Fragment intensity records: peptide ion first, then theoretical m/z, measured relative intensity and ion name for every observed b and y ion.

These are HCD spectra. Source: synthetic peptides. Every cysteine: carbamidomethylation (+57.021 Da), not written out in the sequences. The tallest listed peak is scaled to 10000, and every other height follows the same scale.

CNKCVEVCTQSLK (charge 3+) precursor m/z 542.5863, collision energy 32
736.366:10000 y6
835.434:5503 y7
576.335:5059 y5
791.317:3350 b6
563.206:3066 b4
662.275:2581 b5
964.477:2351 y8
396.162:2136 b6(2+)
147.113:2053 y1
347.229:2010 y3
368.687:1318 y6(2+)
282.107:1268 b4(2+)
403.176:944 b3
275.081:760 b2
475.287:508 y4
676.339:491 y11(2+)
576.236:378 b9(2+)
331.641:335 b5(2+)
260.197:273 y2
445.697:237 b7(2+)

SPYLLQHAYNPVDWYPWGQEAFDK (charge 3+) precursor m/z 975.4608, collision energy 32
1077.500:10000 y9
1187.584:4121 b10
794.368:2861 y7
980.447:2092 y8
539.254:1919 y9(2+)
594.296:1804 b10(2+)
1498.733:1493 b13
1073.542:1423 b9
910.478:1334 b8
1240.563:1326 y10
348.155:1248 b3
480.245:1016 y4
461.239:871 b4
609.288:814 y5
749.870:732 b13(2+)
409.208:673 y3
262.140:648 y2
1541.670:640 y12
642.822:635 b11(2+)
147.113:539 y1
574.324:526 b5
185.092:522 b2
1426.643:515 y11
839.441:504 b7
620.785:406 y10(2+)
842.910:352 b14(2+)
537.274:326 b9(2+)
702.382:309 b6
737.346:280 y6
420.224:256 b7(2+)
455.743:220 b8(2+)
1284.637:200 b11
924.441:186 b15(2+)
1684.812:182 b14

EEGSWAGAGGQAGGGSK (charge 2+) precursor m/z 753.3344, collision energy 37
846.406:10000 y11
917.444:6733 y12
405.209:6445 y5
718.348:5854 y9
476.246:5474 y6
348.188:2529 y4
789.385:2279 y10
661.326:1726 y8
259.092:1646 b2
1103.523:1195 y13
291.166:1026 y3
316.114:801 b3
234.145:742 y2
604.305:696 y7
147.113:671 y1
403.146:454 b4
1247.576:351 y15
1190.555:274 y14

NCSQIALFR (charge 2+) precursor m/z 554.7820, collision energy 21
834.483:10000 y7
275.081:7910 b2
506.309:5742 y4
497.761:3970 y8(2+)
747.451:3262 y6
619.393:3201 y5
322.187:2754 y2
435.271:2305 y3
603.255:1902 b5
490.171:1443 b4
175.119:1140 y1
362.113:939 b3
787.377:676 b7
674.293:662 b6
934.445:306 b8
994.514:210 y8
417.745:103 y7(2+)

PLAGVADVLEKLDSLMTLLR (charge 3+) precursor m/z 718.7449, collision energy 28
972.545:10000 y18(2+)
211.144:3242 b2
937.027:3022 y17(2+)
858.982:2537 y15(2+)
1029.087:1770 y19(2+)
948.518:1627 y8
282.181:1180 b3
1061.602:1129 y9
965.530:1104 b10
633.375:1042 y5
765.950:1002 y13(2+)
175.119:541 y1
823.463:450 y14(2+)
908.516:423 y16(2+)
661.372:415 b13(2+)
624.335:404 b7
502.335:397 y4
746.459:395 y6
438.271:374 b5
836.488:368 b9
339.203:345 b4
401.287:336 y3
833.491:319 y7
659.874:300 y11(2+)

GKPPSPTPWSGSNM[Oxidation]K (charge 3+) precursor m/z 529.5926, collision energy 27
461.708:10000 y8(2+)
639.277:6436 y6
701.327:5356 y13(2+)
665.362:4709 b7
552.245:3191 y5
186.124:3135 b2
922.409:2629 y8
825.356:1660 y7
333.184:1141 b7(2+)
381.711:1055 b8(2+)
320.142:797 y6(2+)
467.261:730 b5
474.751:626 b9(2+)
495.223:626 y4
948.494:456 b9
518.267:370 b10(2+)
282.661:336 b6(2+)
560.758:304 y10(2+)
652.801:275 y12(2+)
408.191:229 y3
283.176:178 b3
147.113:173 y1
604.274:166 y11(2+)
294.148:142 y2
512.232:141 y9(2+)
276.626:135 y5(2+)
1023.456:124 y9
564.314:109 b6
546.777:72 b11(2+)
590.293:70 b12(2+)
413.182:67 y7(2+)
1120.509:57 y10
380.229:49 b4
765.375:48 y14(2+)

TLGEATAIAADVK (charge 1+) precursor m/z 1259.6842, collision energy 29
503.282:10000 y5
644.325:6436 b7
757.409:6064 b8
1014.510:5972 b11
616.366:5542 y6
828.446:3984 b9
687.404:3582 y7
1045.552:2954 y11
788.451:2764 y8
859.488:2632 y9
432.245:2610 y4
899.483:1967 b10
1113.579:1886 b12
573.288:1735 b6
246.181:1554 y2
472.240:1517 b5
401.203:831 b4
361.208:754 y3
988.531:395 y10
215.139:341 b2
147.113:221 y1

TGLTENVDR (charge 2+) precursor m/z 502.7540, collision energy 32
733.348:10000 y6
632.300:3792 y5
503.257:2937 y4
159.076:1813 b2
175.119:1571 y1
846.432:1565 y7
903.453:1500 y8
272.160:1079 b3
290.146:514 y2
389.214:513 y3
373.208:392 b4
367.177:307 y6(2+)
423.719:172 y7(2+)

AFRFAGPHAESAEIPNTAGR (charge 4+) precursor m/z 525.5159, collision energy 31
686.326:10000 b13(2+)
308.164:5952 y6(2+)
615.321:5820 y6
518.268:2654 y5
542.770:2166 b10(2+)
586.286:2148 b11(2+)
621.804:2134 b12(2+)
404.225:1785 y4
742.868:1036 b14(2+)
478.248:981 b9(2+)
442.730:797 b8(2+)
303.178:795 y3
175.119:401 y1
593.319:362 b5
232.140:354 y2
884.453:310 b8
429.227:302 y8(2+)
650.341:276 b6
608.302:266 y12(2+)
955.490:150 b9
572.783:147 y11(2+)
375.214:120 b3
747.394:115 b7
364.706:114 y7(2+)
623.308:100 b18(3+)
1371.644:100 b13
464.746:89 y9(2+)
522.282:78 b4
1084.532:75 b10
219.113:59 b2
202.616:45 y4(2+)

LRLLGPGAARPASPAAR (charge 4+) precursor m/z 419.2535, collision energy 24
512.786:10000 y11(2+)
374.544:6685 y12(3+)
553.382:5859 b5
484.275:2006 y10(2+)
561.312:1818 y12(2+)
448.757:1359 y9(2+)
589.823:1256 y13(2+)
496.361:1035 b4
630.880:902 b13(2+)
414.246:795 y4
393.551:731 y13(3+)
207.627:700 y4(2+)
383.277:475 b3
587.364:406 b12(2+)
317.193:388 y3
413.238:316 y8(2+)
175.119:307 y1
707.456:289 b7
520.974:230 y16(3+)
572.315:217 y6
669.368:214 y7
270.192:201 b2
354.232:183 b7(2+)
277.195:170 b5(2+)
246.156:103 y2
325.721:95 b6(2+)
342.193:84 y11(3+)
251.143:80 y5(2+)
389.750:79 b8(2+)
646.365:63 y14(2+)

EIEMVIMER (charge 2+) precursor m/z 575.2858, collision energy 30
548.286:10000 y4
907.438:8257 y7
647.354:6655 y5
778.395:5542 y6
435.202:4392 y3
243.134:1979 b2
372.177:1624 b3
175.119:1550 y1
304.162:1058 y2
503.217:385 b4
602.285:154 b5
324.181:151 y5(2+)